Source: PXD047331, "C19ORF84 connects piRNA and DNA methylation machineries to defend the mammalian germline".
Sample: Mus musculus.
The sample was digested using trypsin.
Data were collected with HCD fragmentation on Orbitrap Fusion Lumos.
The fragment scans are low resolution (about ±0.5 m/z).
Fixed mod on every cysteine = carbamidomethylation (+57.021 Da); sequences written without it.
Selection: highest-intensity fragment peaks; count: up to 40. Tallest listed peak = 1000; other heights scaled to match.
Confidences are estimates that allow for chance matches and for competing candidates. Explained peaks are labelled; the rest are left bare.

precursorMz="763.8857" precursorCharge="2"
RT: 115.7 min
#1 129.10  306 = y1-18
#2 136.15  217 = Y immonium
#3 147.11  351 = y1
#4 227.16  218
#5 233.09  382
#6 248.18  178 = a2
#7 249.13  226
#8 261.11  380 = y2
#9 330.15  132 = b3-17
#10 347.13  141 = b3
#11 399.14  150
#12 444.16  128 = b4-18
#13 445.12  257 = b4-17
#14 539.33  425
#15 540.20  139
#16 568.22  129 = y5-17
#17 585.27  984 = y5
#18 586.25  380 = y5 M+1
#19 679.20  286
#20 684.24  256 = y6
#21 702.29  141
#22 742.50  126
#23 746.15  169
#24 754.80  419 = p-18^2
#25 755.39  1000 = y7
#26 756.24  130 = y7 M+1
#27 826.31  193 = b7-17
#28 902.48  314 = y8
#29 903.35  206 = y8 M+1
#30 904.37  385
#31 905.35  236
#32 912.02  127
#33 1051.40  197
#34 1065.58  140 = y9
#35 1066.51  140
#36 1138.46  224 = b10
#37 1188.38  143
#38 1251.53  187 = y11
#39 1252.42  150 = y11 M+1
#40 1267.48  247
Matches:
  QFADYFAVPVQNK, 0.99
Elemental formula: C72H103N17O20 | Calculated monoisotopic mass: 1525.7565 Da | Precursor mass error: +0.2 ppm | Intensity explained: 65% | Bond coverage: 10 of 12 | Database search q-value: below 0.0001 | Organism: Mus musculus | Neutral mass: 1525.757 Da